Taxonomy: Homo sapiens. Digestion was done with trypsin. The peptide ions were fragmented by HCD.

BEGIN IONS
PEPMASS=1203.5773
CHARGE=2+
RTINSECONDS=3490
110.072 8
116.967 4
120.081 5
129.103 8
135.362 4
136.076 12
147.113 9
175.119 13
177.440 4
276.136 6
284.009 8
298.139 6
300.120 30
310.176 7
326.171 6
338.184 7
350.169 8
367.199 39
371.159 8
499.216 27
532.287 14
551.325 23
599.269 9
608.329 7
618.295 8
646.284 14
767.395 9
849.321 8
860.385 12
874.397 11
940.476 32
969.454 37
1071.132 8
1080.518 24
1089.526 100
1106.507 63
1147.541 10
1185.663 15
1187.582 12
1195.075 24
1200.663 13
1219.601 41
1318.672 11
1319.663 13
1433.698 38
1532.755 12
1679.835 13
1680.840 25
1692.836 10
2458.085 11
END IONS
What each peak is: 147.113 y1 +K, 310.176 y2 +Y, 367.199 y3 +G, 551.325 y5 +AL, 767.395 y7 +TD, 969.454 y9 +SD, 1106.507 y10 +H, 1219.601 y11 +I, 1318.672 y12 +V, 1433.698 y13 +D, 1532.755 y14 +V, 1679.835 y15 +F, 1089.526 y20++, 326.171 b3 +LDP, 599.269 b6 +SDA, 874.397 b8 +QF, 129.103 y1-H2O, 350.169 y3-NH3, 1080.518 y20-H2O++, 1195.075 parent-NH3++, 276.136 int. QF, 300.120 int. DPS, 338.184 int. IHS, 371.159 int. PSDA, 499.216 int. PSDAQ, 646.284 int. PSDAQF, 110.072 Imm-H, 120.081 Imm-F, 136.076 Imm-Y, 1680.840 y15 13C
Interpretation: LDPSDAQFVDVIHSDTDALGYK - 99%
Source protein: Lipase member H (LIPH, Q8WWY8); Residues: 193-214; Organism: Homo sapiens